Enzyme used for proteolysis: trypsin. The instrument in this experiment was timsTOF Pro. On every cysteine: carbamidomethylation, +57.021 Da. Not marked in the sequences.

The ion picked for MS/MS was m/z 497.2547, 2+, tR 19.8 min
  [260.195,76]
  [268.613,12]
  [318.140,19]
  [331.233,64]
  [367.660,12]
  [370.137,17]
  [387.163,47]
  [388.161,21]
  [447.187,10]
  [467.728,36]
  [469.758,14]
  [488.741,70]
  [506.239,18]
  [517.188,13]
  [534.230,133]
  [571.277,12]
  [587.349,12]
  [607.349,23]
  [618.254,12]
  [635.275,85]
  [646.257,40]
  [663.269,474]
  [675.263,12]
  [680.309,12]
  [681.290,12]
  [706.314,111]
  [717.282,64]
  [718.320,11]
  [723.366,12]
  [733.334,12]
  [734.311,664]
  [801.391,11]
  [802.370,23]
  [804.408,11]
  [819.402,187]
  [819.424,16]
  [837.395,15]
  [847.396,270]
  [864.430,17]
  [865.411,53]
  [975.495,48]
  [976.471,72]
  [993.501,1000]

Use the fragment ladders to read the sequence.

The precursor at m/z 497.2547, charge 2+, has a neutral mass of 992.495 Da.

The y-ion series, read from the C-terminus, with a start of 19.018 (water plus a proton):
y2 260.195: +241.177 = a gap (could be K + L/I, in either order)
y3 331.233: +71.038 = A
y5 607.349: +276.116 = a gap (could be E + F, in either order)
y7 837.395: +230.046 = a mass that would fit D + D
How far from the last y ion to MH+? 156.11 = R

b series, N-terminal end first, starting from the mass of a proton (1.007):
b(n) 387.163: +386.156 = a gap (residues unknown)
b(n) 534.230: +147.067 = F
b(n) 663.269: +129.039 = E
b(n) 734.311: +71.042 = A
b(n) 847.396: +113.085 = L/I
(MH+ - H2O) less the final b ion: 128.10 = K

Combined: R(230.046 Da)FEALK. These steps give only the mass of each gap. Each L may be isoleucine.

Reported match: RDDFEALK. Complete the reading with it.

DD accounts for the 230.046 gap (calc. 230.054).
Calculated mass 992.493 Da; observed 992.495 Da.

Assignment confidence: high
Assigned peaks: 260.195 -> y2, 331.233 -> y3, 607.349 -> y5, 837.395 -> y7, 387.163 -> b3, 534.230 -> b4, 663.269 -> b5, 734.311 -> b6, 367.660 -> b6^2, 847.396 -> b7, 819.402 -> y7-H2O, 370.137 -> b3-NH3, 646.257 -> b5-NH3, 717.282 -> b6-NH3, 506.239 -> a4, 635.275 -> a5, 706.314 -> a6, 488.741 -> prec-NH3^2, 993.501 -> prec